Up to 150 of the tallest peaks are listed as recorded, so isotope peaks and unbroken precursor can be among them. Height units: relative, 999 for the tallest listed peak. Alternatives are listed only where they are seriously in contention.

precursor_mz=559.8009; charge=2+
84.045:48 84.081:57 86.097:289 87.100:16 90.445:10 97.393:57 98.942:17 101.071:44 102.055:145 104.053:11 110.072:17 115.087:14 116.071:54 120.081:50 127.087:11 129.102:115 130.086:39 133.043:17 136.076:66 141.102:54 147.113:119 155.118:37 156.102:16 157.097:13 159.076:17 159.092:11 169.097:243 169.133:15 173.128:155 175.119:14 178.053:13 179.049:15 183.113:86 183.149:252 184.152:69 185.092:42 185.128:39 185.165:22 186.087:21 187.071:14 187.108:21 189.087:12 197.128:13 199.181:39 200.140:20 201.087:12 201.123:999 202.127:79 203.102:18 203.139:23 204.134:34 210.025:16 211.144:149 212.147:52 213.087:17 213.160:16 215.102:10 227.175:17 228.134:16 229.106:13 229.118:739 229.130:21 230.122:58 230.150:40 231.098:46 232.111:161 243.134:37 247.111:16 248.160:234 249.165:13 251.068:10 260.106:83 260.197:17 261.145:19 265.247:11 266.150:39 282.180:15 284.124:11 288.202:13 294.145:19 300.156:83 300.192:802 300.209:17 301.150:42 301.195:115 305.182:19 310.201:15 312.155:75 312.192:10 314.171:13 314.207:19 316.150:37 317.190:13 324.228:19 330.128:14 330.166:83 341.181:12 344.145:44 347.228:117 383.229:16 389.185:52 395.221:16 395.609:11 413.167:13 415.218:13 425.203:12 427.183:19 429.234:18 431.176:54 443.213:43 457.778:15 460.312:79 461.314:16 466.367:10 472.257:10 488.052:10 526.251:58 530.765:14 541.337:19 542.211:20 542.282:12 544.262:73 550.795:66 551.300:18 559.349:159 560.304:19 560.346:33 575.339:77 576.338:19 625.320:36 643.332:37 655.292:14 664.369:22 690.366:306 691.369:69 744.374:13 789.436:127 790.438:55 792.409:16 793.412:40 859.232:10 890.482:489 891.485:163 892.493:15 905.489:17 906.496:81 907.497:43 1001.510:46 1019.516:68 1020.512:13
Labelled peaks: 147.113 y1 +K; 248.160 y2 +T; 347.228 y3 +V; 460.312 y4 +L; 575.339 y5 +D; 690.366 y6 +D; 789.436 y7 +V; 395.221 y7^2+; 890.482 y8 +T; 1019.516 y9 +E; 229.118 b2 +VE; 330.166 b3 +T; 429.234 b4 +V; 544.262 b5 +D; 129.102 y1-H2O; 130.086 y1-NH3; 230.150 y2-H2O; 1001.510 y9-H2O; 312.155 b3-H2O; 526.251 b5-H2O; 201.123 a2; 550.795 p-H2O^2+; 185.165 internal LV-CO; 187.108 internal VD-CO; 203.102 internal ET-CO; 213.087 internal ET-H2O; 213.160 internal LV; 215.102 internal VD; 231.098 internal ET; 314.207 internal LVT; 316.150 internal TVD; 330.128 internal VDD; 344.145 internal DDL; 431.176 internal TVDD; 443.213 internal VDDL; 84.045 Imm-E-H2O; 84.081 Imm-K-NH3; 86.097 Imm-L/I; 102.055 Imm-E; 87.100 Imm-L/I iso1; 202.127 a2 iso1; 230.122 b2 iso1; 249.165 y2 iso1; 461.314 y4 iso1; 551.300 p-H2O^2+ iso1; 576.338 y5 iso1; 691.369 y6 iso1; 790.438 y7 iso1; 891.485 y8 iso1; 892.493 y8 iso2; 1020.512 y9 iso1
Top hit: VETVDDLVTK
ID confidence: almost certain, 99%
Modified residues: none
Formula: C48H83N11O19
Intensity explained: 56%
Bonds covered: 9 of 9
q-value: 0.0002
Source protein: Electron transfer flavoprotein subunit beta (PLOB_00006066, A0ABN8QGD8)
Residues: 239-248
Observed mass: 1117.587 Da
Order taken from the database: none

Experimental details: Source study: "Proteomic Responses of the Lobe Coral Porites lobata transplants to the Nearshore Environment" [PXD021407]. Sample from Porites lobata. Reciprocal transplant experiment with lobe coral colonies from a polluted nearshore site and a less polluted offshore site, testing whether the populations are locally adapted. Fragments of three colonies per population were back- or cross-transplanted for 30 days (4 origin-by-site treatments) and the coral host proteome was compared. The sample: material: coral fragment; extract: host S9 post-mitochondrial protein fraction, tryptic digest. Enzymatic digestion was performed using trypsin. Instrument: Q Exactive, HCD.